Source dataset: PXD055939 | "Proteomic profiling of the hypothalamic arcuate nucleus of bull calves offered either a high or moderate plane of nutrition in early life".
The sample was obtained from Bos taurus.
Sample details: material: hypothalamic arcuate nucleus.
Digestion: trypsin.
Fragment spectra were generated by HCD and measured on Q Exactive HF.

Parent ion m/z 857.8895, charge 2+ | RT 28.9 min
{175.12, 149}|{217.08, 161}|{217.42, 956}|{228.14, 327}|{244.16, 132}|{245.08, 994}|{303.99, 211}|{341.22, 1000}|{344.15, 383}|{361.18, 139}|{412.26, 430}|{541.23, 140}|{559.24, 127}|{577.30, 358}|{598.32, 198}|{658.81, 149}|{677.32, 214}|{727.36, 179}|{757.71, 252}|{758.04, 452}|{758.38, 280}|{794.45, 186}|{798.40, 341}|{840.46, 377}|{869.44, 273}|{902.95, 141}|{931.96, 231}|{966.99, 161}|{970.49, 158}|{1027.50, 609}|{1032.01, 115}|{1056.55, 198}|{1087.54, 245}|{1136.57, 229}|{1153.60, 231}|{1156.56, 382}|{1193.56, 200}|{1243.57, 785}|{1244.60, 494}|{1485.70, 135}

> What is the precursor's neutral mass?
It is 1713.764 Da, since (m/z − 1.00728) × 2 gives that value.

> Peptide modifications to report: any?
No, none.

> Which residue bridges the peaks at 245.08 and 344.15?
A difference of 99.07 is observed; it matches valine (V), residue mass 99.07.

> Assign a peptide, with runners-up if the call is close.
  DEVQSEGTAAEADAPPK [0.99]

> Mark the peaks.
a2 217.08, internal VQ 228.14, y2 244.16, b2 245.08, y3 341.22, b3 344.15, y4 412.26, b5-18 541.23, b5 559.24, y6 598.32, y14-18^2+ 677.32, y7 727.36, y8 798.40, y9 869.44, y10 970.49, y11 1027.50, y12 1156.56, y13 1243.57

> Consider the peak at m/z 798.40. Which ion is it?
m/z 798.40 is due to y8, that is, the last 8 residues (AEADAPPK), charge 1+.